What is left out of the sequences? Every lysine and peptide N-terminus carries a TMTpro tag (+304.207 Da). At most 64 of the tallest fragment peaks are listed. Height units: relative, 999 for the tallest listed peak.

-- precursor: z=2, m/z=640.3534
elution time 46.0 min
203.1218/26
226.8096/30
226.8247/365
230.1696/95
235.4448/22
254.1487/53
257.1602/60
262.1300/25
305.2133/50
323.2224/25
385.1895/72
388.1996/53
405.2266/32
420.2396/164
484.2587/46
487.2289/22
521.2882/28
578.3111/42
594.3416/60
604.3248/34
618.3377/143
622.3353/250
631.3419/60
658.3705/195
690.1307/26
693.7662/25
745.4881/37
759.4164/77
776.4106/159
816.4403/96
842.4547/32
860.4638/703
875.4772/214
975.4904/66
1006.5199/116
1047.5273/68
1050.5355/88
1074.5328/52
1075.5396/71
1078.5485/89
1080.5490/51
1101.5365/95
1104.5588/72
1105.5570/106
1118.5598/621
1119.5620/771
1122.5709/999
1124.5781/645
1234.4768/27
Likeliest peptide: DTTPGVMVR (99%)
Modified residues: only the fixed ones
Theoretical neutral mass: 1278.6927 Da
Precursor error: -0.3 ppm
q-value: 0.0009
From protein: D-alanyl-D-alanine carboxypeptidease, putative (Bd1951, Q6MLQ6)
Taxon: Bdellovibrio bacteriovorus
Order taken from the database: P4-G5, V8-R9
Matched peaks: PGV internal (254.15); y2-NH3 (257.16); tag ion (305.21); PGVM internal (385.19); y3-NH3 (388.20); y3 (405.23); b1 (420.24); PGVMV internal (484.26); b2 (521.29); a3 (594.34); b3-H2O (604.32); b3 (622.34); precursor-H2O++ (631.34); y6 (658.37); y7 (759.42); b5 (776.41); y8-H2O (842.45); y8 (860.46); b6 (875.48); b7 (1006.52)

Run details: The sample originates from Bdellovibrio bacteriovorus HD100. Experimental condition: strain: HD100 and K-12 MG1655; material: cell pellet; genotype: wild type; medium: Ca/HEPES buffer. The proteins were cleaved with trypsin. Data acquired on Orbitrap Fusion Lumos.